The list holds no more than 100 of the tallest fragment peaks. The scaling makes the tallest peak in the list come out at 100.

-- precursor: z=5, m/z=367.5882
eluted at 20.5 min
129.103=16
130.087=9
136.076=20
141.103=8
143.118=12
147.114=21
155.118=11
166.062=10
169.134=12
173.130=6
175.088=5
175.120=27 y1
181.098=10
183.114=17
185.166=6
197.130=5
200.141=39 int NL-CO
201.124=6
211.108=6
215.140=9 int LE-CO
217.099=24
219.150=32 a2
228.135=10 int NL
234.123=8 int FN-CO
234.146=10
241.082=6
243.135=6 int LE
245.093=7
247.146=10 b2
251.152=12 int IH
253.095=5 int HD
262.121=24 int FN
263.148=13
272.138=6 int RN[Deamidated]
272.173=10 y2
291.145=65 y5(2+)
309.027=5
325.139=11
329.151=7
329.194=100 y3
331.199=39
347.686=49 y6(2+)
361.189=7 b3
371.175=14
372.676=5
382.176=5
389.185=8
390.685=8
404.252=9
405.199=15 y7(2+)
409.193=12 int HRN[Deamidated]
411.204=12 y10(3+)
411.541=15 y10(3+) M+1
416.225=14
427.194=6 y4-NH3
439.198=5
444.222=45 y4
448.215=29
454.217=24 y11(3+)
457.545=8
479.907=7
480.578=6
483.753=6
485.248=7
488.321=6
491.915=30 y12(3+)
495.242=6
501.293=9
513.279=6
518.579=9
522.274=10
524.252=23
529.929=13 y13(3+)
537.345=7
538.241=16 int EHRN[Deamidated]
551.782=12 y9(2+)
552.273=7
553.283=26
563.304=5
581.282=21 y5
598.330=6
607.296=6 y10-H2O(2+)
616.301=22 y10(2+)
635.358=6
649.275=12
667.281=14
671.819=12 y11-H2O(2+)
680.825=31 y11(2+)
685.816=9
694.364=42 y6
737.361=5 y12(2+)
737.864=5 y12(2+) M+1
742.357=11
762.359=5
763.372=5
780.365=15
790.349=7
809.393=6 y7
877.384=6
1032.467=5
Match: VFNLEEHRN[Deamidated]IHDGPR
How sure: 0.95
PTMs: deamidation on N9; Monoisotopic mass: 1832.8918 Da; Intensity explained: 54%; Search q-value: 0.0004; Protein: Histidine-rich glycoprotein (hrg, A0A915VF08); Residues: 246-260; Protein's organism: Equus caballus; Residues the ladder does not order: V1-F2, H7-R8

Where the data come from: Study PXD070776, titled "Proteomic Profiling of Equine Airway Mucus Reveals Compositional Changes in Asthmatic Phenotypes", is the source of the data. The sample derives from Equus caballus. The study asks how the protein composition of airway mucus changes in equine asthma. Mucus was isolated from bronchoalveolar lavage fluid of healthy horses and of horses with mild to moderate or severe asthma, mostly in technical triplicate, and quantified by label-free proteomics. Conditions of this sample: material: airway mucus from bronchoalveolar lavage fluid; extract: Alcian Blue precipitated mucus pellet, FASP tryptic digest. Digestion protease: trypsin. The instrument was Q Exactive HF, and the fragmentation method was HCD.